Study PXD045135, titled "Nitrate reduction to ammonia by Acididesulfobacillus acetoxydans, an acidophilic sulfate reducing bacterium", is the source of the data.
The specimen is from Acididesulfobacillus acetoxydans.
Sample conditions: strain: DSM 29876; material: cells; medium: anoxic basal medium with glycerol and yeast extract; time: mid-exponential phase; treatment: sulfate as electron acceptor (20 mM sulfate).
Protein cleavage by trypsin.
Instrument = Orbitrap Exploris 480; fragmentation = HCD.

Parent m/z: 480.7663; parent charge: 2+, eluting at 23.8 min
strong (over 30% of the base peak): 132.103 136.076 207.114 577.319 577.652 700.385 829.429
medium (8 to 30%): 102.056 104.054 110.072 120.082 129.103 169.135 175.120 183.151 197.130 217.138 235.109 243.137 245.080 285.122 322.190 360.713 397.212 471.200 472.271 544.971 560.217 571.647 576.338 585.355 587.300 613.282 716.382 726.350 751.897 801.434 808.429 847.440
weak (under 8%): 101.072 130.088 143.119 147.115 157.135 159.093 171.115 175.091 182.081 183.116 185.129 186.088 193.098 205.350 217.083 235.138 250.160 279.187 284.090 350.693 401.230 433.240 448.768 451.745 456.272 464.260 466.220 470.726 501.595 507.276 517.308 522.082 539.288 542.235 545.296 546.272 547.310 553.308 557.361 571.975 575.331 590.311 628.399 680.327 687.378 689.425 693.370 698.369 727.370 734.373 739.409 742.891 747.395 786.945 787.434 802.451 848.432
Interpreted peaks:
- 132.103: y_1 +L
- 716.382: y_6
- 847.440: y_7 +M
- 401.230: b_3 +IMR
- 472.271: b_4 +A
- 585.355: b_5 +I
- 700.385: b_6 +D
- 350.693: b_6²⁺
- 829.429: b_7 +E
- 243.137: y_2-H2O
- 698.369: y_6-H2O
- 217.138: a_2
- 557.361: a_5
- 801.434: a_7
- 102.056: immonium E
- 104.054: immonium M
Hits:
  IMRAIDEL	99%
Share of listed intensity explained: 28%
Bond coverage: 7 of 7
Species: Acididesulfobacillus acetoxydans
Neutral mass: 959.518 Da
Order not shown by the fragments: none